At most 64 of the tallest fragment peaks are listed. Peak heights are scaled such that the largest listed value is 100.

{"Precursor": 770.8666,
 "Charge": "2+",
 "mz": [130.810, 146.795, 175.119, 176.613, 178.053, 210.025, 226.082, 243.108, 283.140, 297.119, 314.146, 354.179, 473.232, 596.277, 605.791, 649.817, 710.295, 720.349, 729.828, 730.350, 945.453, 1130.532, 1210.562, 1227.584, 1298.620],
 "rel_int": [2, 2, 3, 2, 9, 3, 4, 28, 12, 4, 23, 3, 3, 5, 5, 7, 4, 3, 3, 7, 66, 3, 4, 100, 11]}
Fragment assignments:
175.119: y1 +R
720.349: y6
945.453: y9 +PGA
473.232: y9++
1130.532: y11 +GQ
1227.584: y12 +P
1298.620: y13 +A
649.817: y13++
243.108: b2 +NQ
314.146: b3 +A
596.277: b6 +PGQ
1210.562: y12-NH3
226.082: b2-NH3
297.119: b3-NH3
283.140: int. PGQ
354.179: int. QAPG
Sequence: NQAPGQPGASQWGSR [90%]
Calculated mass: 1539.7179 Da; Organism: Mus musculus; Neutral mass: 1539.719 Da

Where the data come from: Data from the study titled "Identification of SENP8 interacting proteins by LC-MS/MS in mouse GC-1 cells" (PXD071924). The sample was taken from Mus musculus. The digestion used trypsin. The mass spectrometer was Orbitrap Fusion Lumos. Note that fragments of known charge are reported as if singly charged.